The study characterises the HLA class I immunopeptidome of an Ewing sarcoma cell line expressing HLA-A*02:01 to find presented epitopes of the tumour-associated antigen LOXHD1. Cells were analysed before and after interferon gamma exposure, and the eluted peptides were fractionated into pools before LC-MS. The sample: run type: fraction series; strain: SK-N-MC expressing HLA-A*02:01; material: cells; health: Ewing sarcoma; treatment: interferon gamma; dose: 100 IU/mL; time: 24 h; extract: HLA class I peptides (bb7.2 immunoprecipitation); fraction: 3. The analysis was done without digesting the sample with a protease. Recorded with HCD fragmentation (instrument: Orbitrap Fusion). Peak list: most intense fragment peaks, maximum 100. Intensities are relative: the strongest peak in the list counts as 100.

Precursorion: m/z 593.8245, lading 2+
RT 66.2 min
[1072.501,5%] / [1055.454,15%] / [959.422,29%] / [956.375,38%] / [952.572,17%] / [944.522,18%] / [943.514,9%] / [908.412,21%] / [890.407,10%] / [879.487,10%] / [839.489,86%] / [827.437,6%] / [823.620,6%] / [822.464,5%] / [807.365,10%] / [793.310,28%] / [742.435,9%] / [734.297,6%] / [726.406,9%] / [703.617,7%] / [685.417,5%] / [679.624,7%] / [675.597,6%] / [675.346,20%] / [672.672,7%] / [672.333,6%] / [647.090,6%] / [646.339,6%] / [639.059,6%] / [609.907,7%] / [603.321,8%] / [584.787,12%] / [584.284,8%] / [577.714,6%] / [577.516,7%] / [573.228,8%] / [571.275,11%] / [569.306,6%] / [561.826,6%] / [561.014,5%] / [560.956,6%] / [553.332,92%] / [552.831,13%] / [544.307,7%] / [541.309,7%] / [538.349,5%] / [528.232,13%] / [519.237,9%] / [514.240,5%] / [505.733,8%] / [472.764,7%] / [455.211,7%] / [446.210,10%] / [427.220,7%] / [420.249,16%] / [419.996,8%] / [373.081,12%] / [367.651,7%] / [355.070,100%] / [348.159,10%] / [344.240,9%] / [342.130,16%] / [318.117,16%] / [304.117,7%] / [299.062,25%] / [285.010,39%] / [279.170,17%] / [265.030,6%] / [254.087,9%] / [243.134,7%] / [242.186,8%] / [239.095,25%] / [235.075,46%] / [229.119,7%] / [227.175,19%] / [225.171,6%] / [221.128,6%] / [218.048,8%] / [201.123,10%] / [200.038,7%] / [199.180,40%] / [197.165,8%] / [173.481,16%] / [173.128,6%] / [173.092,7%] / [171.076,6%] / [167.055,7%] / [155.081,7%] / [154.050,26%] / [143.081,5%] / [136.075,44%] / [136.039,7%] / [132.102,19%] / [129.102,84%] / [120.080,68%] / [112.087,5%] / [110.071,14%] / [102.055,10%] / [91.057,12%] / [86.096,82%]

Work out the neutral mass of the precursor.
(m/z − 1.00728) × 2 = 1185.634 Da.

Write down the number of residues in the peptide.
10 residues.

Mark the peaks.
{"132.102": "y1 +L", "538.349": "y4 +LHR", "685.417": "y5 +F", "742.435": "y6 +G", "839.489": "y7 +P", "420.249": "y7^2", "952.572": "y8 +L", "235.075": "b2 +SM[Oxidation]", "348.159": "b3 +L", "822.464": "y7-17", "171.076": "b2-64", "561.826": "p-64^2", "86.096": "Imm-L/I", "110.071": "Imm-H", "112.087": "Imm-R-17", "120.080": "Imm-F"}

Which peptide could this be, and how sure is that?
SM[Oxidation]LPGFLHRL (confidence 99%)

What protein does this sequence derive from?
Actin-related protein 10 (ACTR10, Q9NZ32), residues 310 to 319.

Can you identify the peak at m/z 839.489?
For m/z 839.489, the assignment is y7: the last 7 residues (PGFLHRL), charge 1+.